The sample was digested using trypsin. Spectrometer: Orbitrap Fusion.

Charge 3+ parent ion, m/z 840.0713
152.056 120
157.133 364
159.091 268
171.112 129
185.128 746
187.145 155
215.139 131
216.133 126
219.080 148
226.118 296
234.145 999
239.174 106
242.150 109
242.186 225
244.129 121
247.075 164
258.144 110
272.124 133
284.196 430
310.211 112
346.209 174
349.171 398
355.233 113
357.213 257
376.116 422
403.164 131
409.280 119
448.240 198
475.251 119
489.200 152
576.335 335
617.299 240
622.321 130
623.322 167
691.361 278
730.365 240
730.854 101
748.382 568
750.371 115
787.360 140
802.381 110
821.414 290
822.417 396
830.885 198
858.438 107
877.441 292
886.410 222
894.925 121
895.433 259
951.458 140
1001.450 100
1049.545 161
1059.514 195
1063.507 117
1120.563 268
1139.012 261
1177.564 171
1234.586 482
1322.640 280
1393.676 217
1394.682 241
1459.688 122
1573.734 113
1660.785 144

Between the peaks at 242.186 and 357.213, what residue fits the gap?
A difference of 115.027 is observed; it matches aspartate (D), residue mass 115.027.

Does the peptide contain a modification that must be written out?
None to report.

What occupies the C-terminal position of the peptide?
The residue is lysine (K).

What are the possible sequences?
{"IKDMEIQSGGPQGGGWWDKVDSK": "almost certain, 99%"}

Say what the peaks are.
234.145 [y2], 1234.586 [y11], 376.116 [int DME], 349.171 [y3], 576.335 [y5], 226.118 [int PQ], 877.441 [y7], 691.361 [y6], 159.091 [W immonium], 1139.012 [y21^2], 895.433 [y17^2 M+1], 357.213 [b3], 617.299 [b5], 242.186 [b2], 886.410 [y17-NH3^2], 448.240 [y4], 830.885 [y16^2], 1059.514 [b10], 1177.564 [y10], 247.075 [int DM], 489.200 [int DMEI], 219.080 [int DM-CO], 1660.785 [y16], 951.458 [y18^2], 216.133 [y2-H2O], 1459.688 [y13], 244.129 [int KD], 894.925 [y17^2], 1063.507 [y8], 1573.734 [y15], 802.381 [y22^3], 242.150 [int IQ], 858.438 [b7]